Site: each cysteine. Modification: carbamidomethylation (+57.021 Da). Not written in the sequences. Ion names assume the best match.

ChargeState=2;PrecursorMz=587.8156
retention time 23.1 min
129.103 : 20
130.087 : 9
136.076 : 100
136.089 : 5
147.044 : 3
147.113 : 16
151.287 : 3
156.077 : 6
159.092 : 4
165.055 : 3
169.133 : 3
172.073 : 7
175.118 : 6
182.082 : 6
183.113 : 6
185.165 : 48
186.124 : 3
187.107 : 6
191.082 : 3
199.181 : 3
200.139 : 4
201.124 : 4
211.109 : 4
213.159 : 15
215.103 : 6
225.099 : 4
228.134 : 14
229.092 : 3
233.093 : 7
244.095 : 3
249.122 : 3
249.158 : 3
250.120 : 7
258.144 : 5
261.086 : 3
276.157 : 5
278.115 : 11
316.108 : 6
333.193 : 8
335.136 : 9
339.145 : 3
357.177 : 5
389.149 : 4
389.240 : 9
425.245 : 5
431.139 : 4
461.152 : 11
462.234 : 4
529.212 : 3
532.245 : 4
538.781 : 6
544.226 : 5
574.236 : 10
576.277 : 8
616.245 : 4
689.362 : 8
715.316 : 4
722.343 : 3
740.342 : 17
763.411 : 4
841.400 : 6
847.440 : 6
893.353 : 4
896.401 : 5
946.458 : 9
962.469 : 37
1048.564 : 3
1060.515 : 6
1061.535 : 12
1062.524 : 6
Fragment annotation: 147.11 (y1); 276.16 (y2); 389.24 (y3); 847.44 (y7); 962.47 (y8); 1061.54 (y9); 213.16 (b2); 129.10 (y1-H2O); 130.09 (y1-NH3); 258.14 (y2-H2O); 185.17 (a2); 461.15 (int. DSEE)
Rank 1: IVDSEEIIEK (confidence 99%)
Calculated monoisotopic mass: 1173.6129 Da
Mass error: +3.2 ppm
Bond coverage: 6 of 9
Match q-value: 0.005
Order not shown by the fragments: S4-I7
Further peaks fit a co-eluting peptide: LNEQINEWK, 2+, precursor 587.30. Ions: 228.13 (b2); 333.19 (y2); 357.18 (b3); 462.23 (y3); 576.28 (y4); 689.36 (y5); 841.40 (b7); 946.46 (y7)

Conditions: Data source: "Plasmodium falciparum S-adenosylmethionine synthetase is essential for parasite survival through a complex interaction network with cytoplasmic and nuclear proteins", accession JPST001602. Recorded for this sample: organism: Plasmodium falciparum; strain: NF54; extract: streptavidin pull-down of biotinylated proteins; method: nanoLC-MS/MS Orbitrap Exploris 480 DDA positive mode. Digestion of the proteins employed trypsin. Which fragmentation method? HCD.